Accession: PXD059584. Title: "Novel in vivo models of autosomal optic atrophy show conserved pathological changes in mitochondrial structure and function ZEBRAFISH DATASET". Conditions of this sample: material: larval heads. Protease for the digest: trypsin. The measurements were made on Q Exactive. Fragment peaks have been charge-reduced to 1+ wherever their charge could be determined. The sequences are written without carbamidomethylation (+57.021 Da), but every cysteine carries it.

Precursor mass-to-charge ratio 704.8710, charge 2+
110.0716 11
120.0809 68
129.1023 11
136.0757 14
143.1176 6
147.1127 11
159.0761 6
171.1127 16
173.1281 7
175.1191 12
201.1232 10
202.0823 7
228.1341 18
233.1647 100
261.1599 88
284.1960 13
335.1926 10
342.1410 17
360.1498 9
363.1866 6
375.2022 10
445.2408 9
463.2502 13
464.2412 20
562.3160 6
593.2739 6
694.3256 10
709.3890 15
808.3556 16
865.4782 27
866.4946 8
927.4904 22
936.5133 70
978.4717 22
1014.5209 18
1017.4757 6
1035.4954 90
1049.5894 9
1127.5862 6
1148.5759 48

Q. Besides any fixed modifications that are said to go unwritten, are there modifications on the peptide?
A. No.

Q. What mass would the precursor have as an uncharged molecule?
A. Using (m/z − 1.00728) × 2, the mass is 1407.727 Da.

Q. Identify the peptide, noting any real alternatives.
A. LFIGGLNTETSEK (confidence 0.99)

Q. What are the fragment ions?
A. 233.1647: a2 | 1035.4954: y10 | 261.1599: b2 | 120.0809: Imm-F | 1148.5759: y11 | 927.4904: b9-H2O | 978.4717: y9 | 228.1341: internal-LN | 171.1127: internal-IG | 129.1023: y1-H2O | 147.1127: y1 | 694.3256: y6 | 375.2022: internal-FIGG | 1017.4757: y10-H2O | 143.1176: internal-IG-CO | 363.1866: y3 | 593.2739: y5

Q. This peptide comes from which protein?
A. RNA-binding motif protein, X chromosome (rbmx, Q7ZWA3), residues 10 to 22.

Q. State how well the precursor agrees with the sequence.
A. Calculated m/z 704.8696 implies an error of +2.0 ppm.

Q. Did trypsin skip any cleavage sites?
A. Zero.